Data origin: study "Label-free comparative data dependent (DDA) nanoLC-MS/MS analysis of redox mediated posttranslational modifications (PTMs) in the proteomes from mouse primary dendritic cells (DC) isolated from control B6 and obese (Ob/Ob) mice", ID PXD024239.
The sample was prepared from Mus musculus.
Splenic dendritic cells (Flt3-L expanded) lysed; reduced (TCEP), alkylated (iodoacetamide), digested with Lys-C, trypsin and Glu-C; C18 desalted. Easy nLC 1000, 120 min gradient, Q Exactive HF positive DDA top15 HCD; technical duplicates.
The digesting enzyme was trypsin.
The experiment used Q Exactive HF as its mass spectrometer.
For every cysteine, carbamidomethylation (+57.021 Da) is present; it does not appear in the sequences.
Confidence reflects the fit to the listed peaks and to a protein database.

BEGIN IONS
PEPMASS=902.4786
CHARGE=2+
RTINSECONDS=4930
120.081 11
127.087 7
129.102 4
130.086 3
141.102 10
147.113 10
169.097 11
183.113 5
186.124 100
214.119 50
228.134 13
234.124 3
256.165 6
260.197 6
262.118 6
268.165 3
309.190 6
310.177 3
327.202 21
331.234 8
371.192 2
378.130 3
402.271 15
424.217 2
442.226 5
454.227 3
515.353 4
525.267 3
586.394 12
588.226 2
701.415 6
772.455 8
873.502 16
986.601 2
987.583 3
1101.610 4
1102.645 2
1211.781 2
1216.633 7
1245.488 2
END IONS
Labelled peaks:
- 147.11: y1 +K
- 260.20: y2 +L
- 331.23: y3 +A
- 402.27: y4 +A
- 515.35: y5 +L
- 586.39: y6 +A
- 701.42: y7 +D
- 772.46: y8 +A
- 873.50: y9 +T
- 1101.61: y11 +DL
- 1216.63: y12 +D
- 214.12: b2 +NV
- 327.20: b3 +L
- 129.10: y1-H2O
- 130.09: y1-NH3
- 309.19: b3-H2O
- 310.18: b3-NH3
- 424.22: b4-NH3
- 186.12: a2
- 228.13: internal LN
- 234.12: internal NF-CO
- 256.17: internal ALA
- 262.12: internal NF
- 371.19: internal ADAL
- 378.13: internal FDD
- 120.08: imm F
Best candidate: NVLNFDDLTADALAALK (very high, 99%)
Chemical formula: C80H130N20O27 | Matched intensity: 85% | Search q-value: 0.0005 | Protein: Serine--tRNA ligase, cytoplasmic (Sars1, P26638) | Specificity: one end was not made by the enzyme | Order not fixed by the main ion series: N1-V2, N4-F5, D7-L8